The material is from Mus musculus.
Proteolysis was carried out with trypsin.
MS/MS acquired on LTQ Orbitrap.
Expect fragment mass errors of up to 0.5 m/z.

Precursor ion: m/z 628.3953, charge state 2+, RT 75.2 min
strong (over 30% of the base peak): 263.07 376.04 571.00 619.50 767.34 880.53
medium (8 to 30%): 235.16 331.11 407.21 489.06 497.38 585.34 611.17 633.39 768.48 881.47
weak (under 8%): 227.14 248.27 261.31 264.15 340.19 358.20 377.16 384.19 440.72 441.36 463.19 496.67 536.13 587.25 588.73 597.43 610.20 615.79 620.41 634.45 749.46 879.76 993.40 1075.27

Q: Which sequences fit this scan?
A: DFLLK[Label:13C(6)]PELLR[Label:13C(6)]
Est. probability: 99%

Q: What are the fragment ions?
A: 571.00 y(9)++, 767.34 y(6)+, 376.04 b(3)+, 880.53 y(7)+, 619.50 precursor-H2O++, 263.07 b(2)+, 497.38 y(8)++, 235.16 a(2)+, 768.48 y(6)+ iso1, 407.21 y(3)+, 633.39 y(5)+, 489.06 b(4)+, 881.47 y(7)+ iso1, 377.16 b(3)+ iso1, 993.40 y(8)+, 384.19 y(6)++, 634.45 y(5)+ iso1, 536.13 y(4)+, 358.20 b(3)-H2O+, 749.46 y(6)-H2O+, 440.72 y(7)++

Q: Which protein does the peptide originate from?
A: ATP-dependent RNA helicase DDX39A (Ddx39a, Q8VDW0), residues 48 to 57; number of other genes with the same peptide: 1.